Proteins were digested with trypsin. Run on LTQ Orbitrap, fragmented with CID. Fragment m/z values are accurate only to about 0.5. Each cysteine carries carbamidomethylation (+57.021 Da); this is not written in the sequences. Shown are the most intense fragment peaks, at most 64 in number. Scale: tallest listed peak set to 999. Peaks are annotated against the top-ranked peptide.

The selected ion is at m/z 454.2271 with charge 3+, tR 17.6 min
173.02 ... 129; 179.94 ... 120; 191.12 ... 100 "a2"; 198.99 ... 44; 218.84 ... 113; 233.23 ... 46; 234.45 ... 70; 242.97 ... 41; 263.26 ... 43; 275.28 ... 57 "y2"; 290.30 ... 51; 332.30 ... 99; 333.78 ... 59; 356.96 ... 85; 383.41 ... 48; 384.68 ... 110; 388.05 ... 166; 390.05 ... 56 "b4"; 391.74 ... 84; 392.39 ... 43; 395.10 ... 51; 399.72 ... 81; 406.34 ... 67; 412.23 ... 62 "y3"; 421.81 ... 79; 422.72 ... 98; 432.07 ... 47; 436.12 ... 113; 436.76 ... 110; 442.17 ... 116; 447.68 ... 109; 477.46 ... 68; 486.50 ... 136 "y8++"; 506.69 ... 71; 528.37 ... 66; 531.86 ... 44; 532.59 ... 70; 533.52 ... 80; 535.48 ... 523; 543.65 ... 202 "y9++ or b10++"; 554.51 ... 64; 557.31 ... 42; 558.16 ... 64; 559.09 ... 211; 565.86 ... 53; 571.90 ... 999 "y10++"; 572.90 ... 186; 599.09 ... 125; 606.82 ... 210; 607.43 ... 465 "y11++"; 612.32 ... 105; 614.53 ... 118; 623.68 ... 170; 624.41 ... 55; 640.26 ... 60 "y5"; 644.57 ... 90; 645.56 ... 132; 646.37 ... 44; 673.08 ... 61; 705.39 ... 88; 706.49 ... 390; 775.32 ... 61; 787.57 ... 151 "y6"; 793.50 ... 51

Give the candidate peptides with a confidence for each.
FAGNAIM(ox)DIHQK, 99%

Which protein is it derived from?
Alanine--tRNA ligase (alaS, A0ABY6HCI4, Acetobacterium wieringae), residues 755 to 766.